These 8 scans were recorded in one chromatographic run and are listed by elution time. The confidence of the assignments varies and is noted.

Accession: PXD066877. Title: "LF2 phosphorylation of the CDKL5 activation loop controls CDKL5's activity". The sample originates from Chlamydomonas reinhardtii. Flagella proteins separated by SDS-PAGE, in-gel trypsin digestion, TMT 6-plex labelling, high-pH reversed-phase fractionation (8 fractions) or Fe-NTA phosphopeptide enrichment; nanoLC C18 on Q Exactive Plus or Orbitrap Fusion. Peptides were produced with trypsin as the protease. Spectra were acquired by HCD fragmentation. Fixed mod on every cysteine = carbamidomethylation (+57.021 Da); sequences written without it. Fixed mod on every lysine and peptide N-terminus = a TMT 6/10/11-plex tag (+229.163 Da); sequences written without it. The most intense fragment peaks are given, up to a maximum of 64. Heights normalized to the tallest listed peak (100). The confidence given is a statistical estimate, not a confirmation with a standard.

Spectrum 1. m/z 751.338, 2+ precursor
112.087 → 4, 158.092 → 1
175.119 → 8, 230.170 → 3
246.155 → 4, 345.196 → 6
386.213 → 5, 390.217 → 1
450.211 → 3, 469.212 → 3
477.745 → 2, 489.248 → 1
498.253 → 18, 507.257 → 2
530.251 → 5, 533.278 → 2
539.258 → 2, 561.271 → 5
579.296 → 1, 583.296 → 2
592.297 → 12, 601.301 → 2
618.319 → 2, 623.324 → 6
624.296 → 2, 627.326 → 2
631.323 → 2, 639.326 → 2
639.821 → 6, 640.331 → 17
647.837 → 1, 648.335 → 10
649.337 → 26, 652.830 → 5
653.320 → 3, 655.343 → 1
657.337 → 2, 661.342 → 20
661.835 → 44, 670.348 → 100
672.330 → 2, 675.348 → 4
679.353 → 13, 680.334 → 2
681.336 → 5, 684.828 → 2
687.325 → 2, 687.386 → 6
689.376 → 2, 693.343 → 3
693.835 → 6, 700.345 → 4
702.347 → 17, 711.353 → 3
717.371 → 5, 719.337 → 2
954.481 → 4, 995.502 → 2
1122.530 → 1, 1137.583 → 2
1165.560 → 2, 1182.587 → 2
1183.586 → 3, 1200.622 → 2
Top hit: DSERPGT(ph)GM(ox)AR
Probability correct: 99%
Other candidates: none found
PTMs: phosphorylation on T7 and oxidation on M9
Theoretical neutral mass: 1500.6595 Da
Taxon: Chlamydomonas reinhardtii
Explained peaks: 112.087 = immonium R-NH3, 158.092 = y1-NH3, 175.119 = y1, 230.170 = whole tag, 246.155 = y2, 345.196 = b1, 386.213 = y4-CH4SO, 450.211 = y4, 477.745 = b7-H3PO4++, 530.251 = y10-H3PO4++, 533.278 = a3, 561.271 = b3, 687.325 = y7-H3PO4, 689.376 = a4, 700.345 = b4-NH3, 702.347 = precursor-H3PO4++, 717.371 = b4, 719.337 = precursor-CH4SO++, 954.481 = b7-H3PO4

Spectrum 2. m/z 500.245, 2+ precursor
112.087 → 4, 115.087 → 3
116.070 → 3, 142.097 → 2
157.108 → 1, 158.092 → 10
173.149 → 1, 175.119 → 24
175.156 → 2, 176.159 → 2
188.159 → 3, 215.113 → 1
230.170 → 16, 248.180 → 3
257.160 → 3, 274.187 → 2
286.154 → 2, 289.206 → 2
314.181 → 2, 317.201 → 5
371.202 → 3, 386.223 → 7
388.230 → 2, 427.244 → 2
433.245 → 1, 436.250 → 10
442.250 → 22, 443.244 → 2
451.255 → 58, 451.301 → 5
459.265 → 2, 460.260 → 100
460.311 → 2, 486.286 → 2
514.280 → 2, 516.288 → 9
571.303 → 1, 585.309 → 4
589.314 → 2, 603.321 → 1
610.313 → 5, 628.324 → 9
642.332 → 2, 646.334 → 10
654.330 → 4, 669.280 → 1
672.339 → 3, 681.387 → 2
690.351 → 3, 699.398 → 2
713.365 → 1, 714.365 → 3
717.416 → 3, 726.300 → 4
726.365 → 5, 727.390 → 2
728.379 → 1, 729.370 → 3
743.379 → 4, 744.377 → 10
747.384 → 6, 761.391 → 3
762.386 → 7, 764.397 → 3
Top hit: SS(ph)GAGGVR
Probability correct: 90%
Other candidates: S(ph)SGAGGVR, 5%
Positional isomers that this scan does not fully resolve.
PTMs: phosphorylation on S2
Theoretical neutral mass: 998.4749 Da
Explained peaks, assuming the first: 112.087 = immonium R-NH3, 157.108 = y1-H2O, 158.092 = y1-NH3, 175.119 = y1, 230.170 = whole tag, 257.160 = y2-NH3, 274.187 = y2, 289.206 = a1, 314.181 = y3-NH3, 317.201 = b1, 371.202 = y4-NH3, 386.223 = b2-H3PO4, 388.230 = y4, 443.244 = b3-H3PO4, 451.255 = precursor-H3PO4++, 459.265 = y5, 514.280 = b4-H3PO4, 516.288 = y6, 571.303 = b5-H3PO4, 585.309 = y7-H3PO4, 628.324 = b6-H3PO4, 669.280 = b5, 726.300 = b6, 727.390 = b7-H3PO4

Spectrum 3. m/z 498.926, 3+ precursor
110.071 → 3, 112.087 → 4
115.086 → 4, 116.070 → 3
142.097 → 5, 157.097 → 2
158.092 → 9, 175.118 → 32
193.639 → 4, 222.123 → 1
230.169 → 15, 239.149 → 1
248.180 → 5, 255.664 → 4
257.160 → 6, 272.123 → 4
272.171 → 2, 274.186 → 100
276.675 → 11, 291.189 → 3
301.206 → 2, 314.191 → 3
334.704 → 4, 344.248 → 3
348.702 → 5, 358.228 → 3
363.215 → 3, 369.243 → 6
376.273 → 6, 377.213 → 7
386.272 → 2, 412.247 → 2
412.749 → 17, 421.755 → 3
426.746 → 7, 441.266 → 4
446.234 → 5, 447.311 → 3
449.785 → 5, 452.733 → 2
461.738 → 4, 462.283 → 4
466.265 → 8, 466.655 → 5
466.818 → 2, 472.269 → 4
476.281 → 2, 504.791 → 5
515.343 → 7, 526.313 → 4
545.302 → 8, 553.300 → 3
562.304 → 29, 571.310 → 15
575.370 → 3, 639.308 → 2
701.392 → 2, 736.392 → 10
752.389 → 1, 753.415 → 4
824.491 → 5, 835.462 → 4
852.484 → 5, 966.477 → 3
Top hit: RPS(ph)GSGVVGDVR
Probability correct: 55%
Other candidates: RPSGS(ph)GVVGDVR, 45%
Positional isomers that this scan does not fully resolve.
Taxon: Chlamydomonas reinhardtii
Explained peaks, assuming the first: 112.087 = immonium R-NH3, 157.097 = int. GV, 158.092 = y1-NH3, 175.118 = y1, 193.639 = b1++, 230.169 = whole tag, 257.160 = y2-NH3, 272.123 = int. VGD, 274.186 = y2, 276.675 = b3-H3PO4++, 348.702 = b5-H3PO4++, 377.213 = b6-H3PO4++, 386.272 = b1, 426.746 = b7-H3PO4++, 446.234 = y4, 466.265 = precursor-H3PO4+++, 476.281 = b8-H3PO4++, 504.791 = b9-H3PO4++, 545.302 = y5, 562.304 = b10-H3PO4++, 701.392 = y7, 753.415 = b6-H3PO4, 852.484 = b7-H3PO4

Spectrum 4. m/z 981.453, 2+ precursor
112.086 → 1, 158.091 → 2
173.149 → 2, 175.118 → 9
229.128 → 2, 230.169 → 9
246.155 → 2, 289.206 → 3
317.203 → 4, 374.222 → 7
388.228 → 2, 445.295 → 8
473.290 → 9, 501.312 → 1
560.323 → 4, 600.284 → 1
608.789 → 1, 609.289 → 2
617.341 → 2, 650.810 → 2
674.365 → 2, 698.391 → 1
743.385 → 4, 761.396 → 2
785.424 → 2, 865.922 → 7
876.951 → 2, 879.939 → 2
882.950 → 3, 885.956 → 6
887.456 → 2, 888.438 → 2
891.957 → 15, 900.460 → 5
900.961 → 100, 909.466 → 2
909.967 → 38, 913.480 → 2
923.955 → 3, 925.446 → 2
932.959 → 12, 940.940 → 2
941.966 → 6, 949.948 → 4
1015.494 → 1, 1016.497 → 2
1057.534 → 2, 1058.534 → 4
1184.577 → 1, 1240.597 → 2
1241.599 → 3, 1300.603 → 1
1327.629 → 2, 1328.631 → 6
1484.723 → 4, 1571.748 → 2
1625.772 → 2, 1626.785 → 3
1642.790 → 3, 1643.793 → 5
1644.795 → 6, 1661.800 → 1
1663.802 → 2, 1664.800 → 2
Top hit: SGVSGGSGS(ph)GASGGM(ox)LAAAR
Probability correct: 80%
Other candidates: SGVSGGSGSGAS(ph)GGM(ox)LAAAR, 10%; SGVSGGS(ph)GSGASGGM(ox)LAAAR, 5%
Positional isomers that this scan does not fully resolve.
Taxon: Chlamydomonas reinhardtii
Explained peaks, assuming the first: 112.086 = immonium R-NH3, 158.091 = y1-NH3, 175.118 = y1, 229.128 = y2-NH3, 230.169 = whole tag, 246.155 = y2, 289.206 = a1, 317.203 = b1, 374.222 = b2, 388.228 = y4, 445.295 = a3, 473.290 = b3, 501.312 = y5, 560.323 = b4, 617.341 = b5, 674.365 = b6, 698.391 = y8-CH4SO, 743.385 = b7-H2O, 761.396 = b7, 785.424 = y9-CH4SO, 913.480 = y11-CH4SO, 1015.494 = b11-H3PO4

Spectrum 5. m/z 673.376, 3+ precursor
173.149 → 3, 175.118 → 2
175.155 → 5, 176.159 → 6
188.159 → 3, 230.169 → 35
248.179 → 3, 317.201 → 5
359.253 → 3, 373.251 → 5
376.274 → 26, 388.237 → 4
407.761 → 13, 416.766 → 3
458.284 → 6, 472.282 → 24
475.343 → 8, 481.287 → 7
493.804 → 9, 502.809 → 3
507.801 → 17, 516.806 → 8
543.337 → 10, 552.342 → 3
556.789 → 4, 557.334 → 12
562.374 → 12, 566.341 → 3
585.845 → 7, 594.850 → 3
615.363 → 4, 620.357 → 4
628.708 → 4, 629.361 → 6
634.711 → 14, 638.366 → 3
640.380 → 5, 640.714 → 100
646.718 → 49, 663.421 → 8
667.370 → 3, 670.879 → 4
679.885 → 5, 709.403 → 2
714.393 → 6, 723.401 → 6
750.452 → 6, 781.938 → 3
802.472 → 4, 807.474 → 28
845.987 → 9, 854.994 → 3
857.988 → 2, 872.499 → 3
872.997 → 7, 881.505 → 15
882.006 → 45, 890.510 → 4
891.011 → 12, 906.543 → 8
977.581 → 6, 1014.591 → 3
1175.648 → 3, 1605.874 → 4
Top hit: SAKS(ph)EAVGSTSVK
Probability correct: 99%
Other candidates: none found
PTMs: phosphorylation on S4
Theoretical neutral mass: 2017.1065 Da
Taxon: Chlamydomonas reinhardtii
Explained peaks: 230.169 = whole tag, 317.201 = b1, 373.251 = b3++, 376.274 = y1, 388.237 = b2, 407.761 = b4-H3PO4++, 472.282 = b5-H3PO4++, 475.343 = y2, 507.801 = b6-H3PO4++, 556.789 = b6++, 557.334 = b7-H3PO4++, 562.374 = y3, 585.845 = b8-H3PO4++, 629.361 = b9-H3PO4++, 640.714 = precursor-H3PO4+++, 663.421 = y4, 667.370 = precursor-H2O+++, 679.885 = b10-H3PO4++, 723.401 = b11-H3PO4++, 750.452 = y5, 802.472 = y12-H3PO4++, 807.474 = y6, 906.543 = y7, 977.581 = y8, 1014.591 = b6-H3PO4, 1175.648 = y10-H3PO4

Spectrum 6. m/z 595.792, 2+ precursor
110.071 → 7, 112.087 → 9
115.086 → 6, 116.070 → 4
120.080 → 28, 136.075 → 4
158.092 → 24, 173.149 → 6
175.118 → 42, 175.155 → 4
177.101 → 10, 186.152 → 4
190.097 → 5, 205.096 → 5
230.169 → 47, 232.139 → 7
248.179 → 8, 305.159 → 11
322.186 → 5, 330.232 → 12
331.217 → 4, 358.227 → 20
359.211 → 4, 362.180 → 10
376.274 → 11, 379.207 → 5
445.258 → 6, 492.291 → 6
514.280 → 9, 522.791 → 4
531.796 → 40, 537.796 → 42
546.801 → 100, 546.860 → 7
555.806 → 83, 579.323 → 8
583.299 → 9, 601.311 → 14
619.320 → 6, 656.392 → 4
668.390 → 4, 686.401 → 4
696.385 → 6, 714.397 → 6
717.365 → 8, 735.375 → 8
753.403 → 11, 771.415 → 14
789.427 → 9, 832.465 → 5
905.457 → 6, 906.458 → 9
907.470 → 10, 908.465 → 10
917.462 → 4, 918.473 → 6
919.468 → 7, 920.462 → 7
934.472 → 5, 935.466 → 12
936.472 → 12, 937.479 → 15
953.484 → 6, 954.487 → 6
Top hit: QSS(ph)SLGFR
Probability correct: 90%
Other candidates: none found
PTMs: phosphorylation on S3
Theoretical neutral mass: 1189.5695 Da
Taxon: Chlamydomonas reinhardtii
Explained peaks: 112.087 = immonium R-NH3, 120.080 = immonium F, 158.092 = y1-NH3, 175.118 = y1, 177.101 = int. GF-CO, 205.096 = int. GF, 230.169 = whole tag, 305.159 = y2-NH3, 322.186 = y2, 330.232 = a1, 358.227 = b1, 362.180 = y3-NH3, 379.207 = y3, 445.258 = b2, 492.291 = y4, 514.280 = b3-H3PO4, 546.801 = precursor-H3PO4++, 579.323 = y5, 601.311 = b4-H3PO4, 714.397 = b5-H3PO4, 735.375 = y7-H3PO4, 771.415 = b6-H3PO4

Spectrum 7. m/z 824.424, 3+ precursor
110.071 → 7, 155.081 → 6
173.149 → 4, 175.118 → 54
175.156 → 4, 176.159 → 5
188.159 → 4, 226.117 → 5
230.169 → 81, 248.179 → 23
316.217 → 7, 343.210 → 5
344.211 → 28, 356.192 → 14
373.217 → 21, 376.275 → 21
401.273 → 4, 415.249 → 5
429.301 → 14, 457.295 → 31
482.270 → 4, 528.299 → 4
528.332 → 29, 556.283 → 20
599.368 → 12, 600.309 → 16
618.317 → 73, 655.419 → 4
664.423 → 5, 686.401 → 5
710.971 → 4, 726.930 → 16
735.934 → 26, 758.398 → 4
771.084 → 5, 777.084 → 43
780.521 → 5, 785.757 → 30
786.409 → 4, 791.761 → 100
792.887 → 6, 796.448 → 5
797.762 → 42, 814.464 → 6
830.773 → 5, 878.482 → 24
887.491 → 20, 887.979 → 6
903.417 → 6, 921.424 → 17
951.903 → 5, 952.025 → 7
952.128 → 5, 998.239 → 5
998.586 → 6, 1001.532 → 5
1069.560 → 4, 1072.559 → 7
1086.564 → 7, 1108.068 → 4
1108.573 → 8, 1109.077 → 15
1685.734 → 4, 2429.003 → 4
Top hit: NLAASQALKDTS(ph)DGTSPTR
Probability correct: 60%
Other candidates: NLAASQALKDT(ph)SDGTSPTR, 30%
Positional isomers that this scan does not fully resolve.
Taxon: Chlamydomonas reinhardtii
Explained peaks, assuming the first: 175.118 = y1, 230.169 = whole tag, 316.217 = a1, 344.211 = b1, 356.192 = y3-NH3, 373.217 = y3, 429.301 = a2, 457.295 = b2, 528.332 = b3, 599.368 = b4, 600.309 = y6-H2O, 618.317 = y6, 686.401 = b5, 726.930 = b10-H2O++, 735.934 = b10++, 791.761 = precursor-H3PO4+++, 796.448 = b6-H2O, 814.464 = b6, 878.482 = b13-H3PO4++, 903.417 = y9-H3PO4, 998.586 = b8

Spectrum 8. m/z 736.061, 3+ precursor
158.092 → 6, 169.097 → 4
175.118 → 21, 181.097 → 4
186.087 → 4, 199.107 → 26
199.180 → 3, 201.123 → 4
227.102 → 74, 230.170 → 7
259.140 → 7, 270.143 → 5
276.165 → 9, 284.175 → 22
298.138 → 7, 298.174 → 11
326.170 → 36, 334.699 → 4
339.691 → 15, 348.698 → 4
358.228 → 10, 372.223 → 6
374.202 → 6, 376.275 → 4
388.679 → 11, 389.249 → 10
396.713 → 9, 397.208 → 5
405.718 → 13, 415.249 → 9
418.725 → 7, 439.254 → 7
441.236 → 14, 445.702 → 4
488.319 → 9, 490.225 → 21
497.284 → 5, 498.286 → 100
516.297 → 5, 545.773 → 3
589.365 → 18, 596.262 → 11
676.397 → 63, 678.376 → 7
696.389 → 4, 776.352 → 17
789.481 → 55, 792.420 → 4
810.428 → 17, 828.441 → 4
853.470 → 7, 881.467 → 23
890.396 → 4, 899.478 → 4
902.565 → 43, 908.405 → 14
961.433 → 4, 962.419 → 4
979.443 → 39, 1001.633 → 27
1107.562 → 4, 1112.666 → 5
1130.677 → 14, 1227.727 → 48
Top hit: QGT(ph)PTNAPEVLLSTVLTR
Probability correct: 99%
Other candidates: none found
PTMs: phosphorylation on T3
Theoretical neutral mass: 2205.1609 Da
Taxon: Chlamydomonas reinhardtii
Explained peaks: 158.092 = y1-NH3, 169.097 = int. AP, 175.118 = y1, 181.097 = int. PT-H2O, 186.087 = int. NA, 199.107 = int. PT, 201.123 = int. LS, 227.102 = int. PE, 230.170 = whole tag, 259.140 = y2-NH3, 276.165 = y2, 298.138 = int. APE, 326.170 = int. PEV, 358.228 = b1, 372.223 = y3-NH3, 389.249 = y3, 397.208 = int. APEV, 415.249 = b2, 439.254 = int. PEVL, 488.319 = y4, 498.286 = b3-H3PO4, 589.365 = y5, 596.262 = b3, 676.397 = y6, 696.389 = b5-H3PO4, 776.352 = b5-H2O, 789.481 = y7, 810.428 = b6-H3PO4, 881.467 = b7-H3PO4, 890.396 = b6-H2O, 902.565 = y8, 908.405 = b6, 961.433 = b7-H2O, 962.419 = b7-NH3, 979.443 = b7, 1001.633 = y9, 1107.562 = b9-H3PO4, 1112.666 = y10-H2O, 1130.677 = y10, 1227.727 = y11